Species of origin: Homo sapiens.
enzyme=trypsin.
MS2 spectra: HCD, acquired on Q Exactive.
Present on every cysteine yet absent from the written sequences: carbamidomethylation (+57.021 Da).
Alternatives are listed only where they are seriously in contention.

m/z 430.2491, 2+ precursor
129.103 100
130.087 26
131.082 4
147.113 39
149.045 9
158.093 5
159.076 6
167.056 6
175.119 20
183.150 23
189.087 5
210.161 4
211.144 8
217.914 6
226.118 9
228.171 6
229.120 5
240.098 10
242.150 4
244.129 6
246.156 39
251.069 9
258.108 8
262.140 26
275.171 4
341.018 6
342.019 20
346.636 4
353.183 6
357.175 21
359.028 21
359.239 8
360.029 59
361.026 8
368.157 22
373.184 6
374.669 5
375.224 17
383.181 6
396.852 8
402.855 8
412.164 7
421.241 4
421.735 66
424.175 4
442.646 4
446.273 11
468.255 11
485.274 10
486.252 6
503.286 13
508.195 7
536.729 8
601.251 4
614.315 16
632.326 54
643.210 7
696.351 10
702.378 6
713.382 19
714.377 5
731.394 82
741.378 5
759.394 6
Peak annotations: [(129.10, "y1-H2O"), (130.09, "y1-NH3"), (147.11, "y1"), (210.16, "b2-H2O"), (211.14, "b2-NH3"), (228.17, "b2"), (229.12, "internal VE"), (240.10, "internal EQ-H2O"), (242.15, "internal QL"), (244.13, "y2-H2O"), (258.11, "internal EQ"), (262.14, "y2"), (357.18, "internal VEQ"), (375.22, "y3"), (421.24, "precursor-H2O^2+"), (421.74, "precursor-NH3^2+"), (485.27, "b4"), (486.25, "y4-NH3"), (503.29, "y4"), (614.32, "y5-H2O"), (632.33, "y5"), (696.35, "b6-NH3"), (713.38, "b6"), (731.39, "y6")]
Likeliest peptide: KVEQLDK
Probability correct: 0.99
Mods: none | Chemical formula: C37H66N10O13 | Mass error: +3.0 ppm | Explained intensity: 57% | Bonds covered: 6 of 6 | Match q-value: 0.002 | Organism: Homo sapiens | Precursor neutral mass: 858.484 Da | Order taken from the database: none